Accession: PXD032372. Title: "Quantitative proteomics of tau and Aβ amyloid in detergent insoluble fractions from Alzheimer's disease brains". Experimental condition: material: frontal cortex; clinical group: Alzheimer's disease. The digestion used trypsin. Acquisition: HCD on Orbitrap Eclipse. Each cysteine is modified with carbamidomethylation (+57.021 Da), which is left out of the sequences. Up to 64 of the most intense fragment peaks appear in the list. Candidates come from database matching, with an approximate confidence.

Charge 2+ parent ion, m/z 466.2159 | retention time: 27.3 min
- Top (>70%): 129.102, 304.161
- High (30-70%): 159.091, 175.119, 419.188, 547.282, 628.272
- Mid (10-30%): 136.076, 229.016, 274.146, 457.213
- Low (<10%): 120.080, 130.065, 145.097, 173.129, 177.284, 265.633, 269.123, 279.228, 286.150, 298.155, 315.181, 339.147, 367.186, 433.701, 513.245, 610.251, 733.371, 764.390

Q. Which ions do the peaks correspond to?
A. y1 = 175.119, y2 = 304.161, y3 = 419.188, y4 = 547.282, y4++ = 274.146, y5++ = 367.186, b4 = 513.245, b5 = 628.272, y2-H2O = 286.150, y4-NH3++ = 265.633, parent-H2O++ = 457.213, internal WK = 315.181, imm. W = 159.091

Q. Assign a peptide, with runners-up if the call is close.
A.
* (pyro)-QSWKDER	near certain, 98%

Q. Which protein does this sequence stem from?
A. Gamma-aminobutyric acid receptor subunit alpha-1 (GABRA1, P14867), residues 95 to 101 (other genes whose proteins hold it: 1).

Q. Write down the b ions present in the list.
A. b4 and b5.

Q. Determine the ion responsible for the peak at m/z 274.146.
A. m/z 274.146 = y4++; the last 4 residues (KDER), charge 2+.

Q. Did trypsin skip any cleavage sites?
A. The number of missed sites is 1: after K4.